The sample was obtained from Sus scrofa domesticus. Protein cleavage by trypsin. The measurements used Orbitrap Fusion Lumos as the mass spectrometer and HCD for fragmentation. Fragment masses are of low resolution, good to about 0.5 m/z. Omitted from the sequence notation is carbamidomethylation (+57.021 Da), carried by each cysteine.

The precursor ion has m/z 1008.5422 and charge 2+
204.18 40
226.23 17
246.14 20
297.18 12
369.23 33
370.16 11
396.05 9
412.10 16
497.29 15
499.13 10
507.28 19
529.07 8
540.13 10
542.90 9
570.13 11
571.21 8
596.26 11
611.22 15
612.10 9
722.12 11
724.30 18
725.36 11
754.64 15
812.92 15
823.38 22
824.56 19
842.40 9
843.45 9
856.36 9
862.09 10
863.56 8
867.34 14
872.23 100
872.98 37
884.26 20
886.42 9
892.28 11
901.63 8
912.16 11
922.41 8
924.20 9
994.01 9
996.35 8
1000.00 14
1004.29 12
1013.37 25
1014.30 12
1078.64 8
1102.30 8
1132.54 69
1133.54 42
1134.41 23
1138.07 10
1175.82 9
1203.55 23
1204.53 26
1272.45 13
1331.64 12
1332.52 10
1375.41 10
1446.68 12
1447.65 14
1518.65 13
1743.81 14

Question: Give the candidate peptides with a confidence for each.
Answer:
1. CLPQADQAPLVVQVQPPR (prob. 0.99)

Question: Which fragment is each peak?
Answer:
872.23: y16++
1132.54: y10+
1133.54: y10+ isotope
369.23: y3+
1203.55: y11+
823.38: y7+
884.26: b8+
246.14: a2+
724.30: y6+
497.29: y4+
867.34: b8-NH3+
1446.68: y13+
1331.64: y12+
570.13: b5+
596.26: y5+
370.16: y3+ isotope
725.36: y6+ isotope
1332.52: y12+ isotope
499.13: b4+
856.36: a8+
922.41: y8+

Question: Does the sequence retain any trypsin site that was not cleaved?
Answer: It has none.